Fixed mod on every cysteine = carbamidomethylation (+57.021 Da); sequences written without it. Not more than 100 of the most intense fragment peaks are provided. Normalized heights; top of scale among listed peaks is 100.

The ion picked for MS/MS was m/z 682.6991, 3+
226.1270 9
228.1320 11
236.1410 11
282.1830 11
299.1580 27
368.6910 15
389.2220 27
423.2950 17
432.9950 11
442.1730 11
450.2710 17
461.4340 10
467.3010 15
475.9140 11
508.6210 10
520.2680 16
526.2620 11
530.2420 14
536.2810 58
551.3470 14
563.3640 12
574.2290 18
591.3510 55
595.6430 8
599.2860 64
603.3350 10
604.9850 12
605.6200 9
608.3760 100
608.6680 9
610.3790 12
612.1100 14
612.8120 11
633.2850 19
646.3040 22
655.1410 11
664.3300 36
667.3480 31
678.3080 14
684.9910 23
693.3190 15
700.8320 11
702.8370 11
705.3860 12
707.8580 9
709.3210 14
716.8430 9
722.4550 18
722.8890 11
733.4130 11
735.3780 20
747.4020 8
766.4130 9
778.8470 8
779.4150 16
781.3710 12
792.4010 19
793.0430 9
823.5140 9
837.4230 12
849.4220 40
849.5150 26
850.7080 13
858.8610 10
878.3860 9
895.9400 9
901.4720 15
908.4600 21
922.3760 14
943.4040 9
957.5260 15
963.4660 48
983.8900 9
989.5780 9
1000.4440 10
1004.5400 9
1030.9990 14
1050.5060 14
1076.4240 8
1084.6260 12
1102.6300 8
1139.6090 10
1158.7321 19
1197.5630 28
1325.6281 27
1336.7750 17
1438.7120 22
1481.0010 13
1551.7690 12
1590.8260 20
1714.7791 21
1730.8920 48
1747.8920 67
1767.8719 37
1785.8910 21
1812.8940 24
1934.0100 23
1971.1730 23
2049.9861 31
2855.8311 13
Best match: LNAPVIIQFSNGGAQFNAGK - 99%
Modified residues: none | Molecular formula: C92H144N26O27 | Monoisotopic mass: 2045.0694 Da | Error: +3.0 ppm | Explained intensity: 41% | Bonds covered: 14 of 19 | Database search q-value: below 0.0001
Fragment ions: b2 (228.1320), y4 (389.2220), PVII internal (423.2950), y5 (536.2810), b6-NH3 (591.3510), y12²⁺ (599.2860), b6 (608.3760), y6 (664.3300), y7 (735.3780), y8 (792.4010), y9 (849.4220), b8 (849.5150), y18-NH3²⁺ (901.4720), y10 (963.4660), y11 (1050.5060), y12 (1197.5630), y13 (1325.6281), y14 (1438.7120), y15 (1551.7690), y17-NH3 (1730.8920), y17 (1747.8920)

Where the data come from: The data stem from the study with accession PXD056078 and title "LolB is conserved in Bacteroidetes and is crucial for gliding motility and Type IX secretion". The sample material stems from Flavobacterium johnsoniae. Proteins were cut into peptides with trypsin. Data acquired on timsTOF Pro.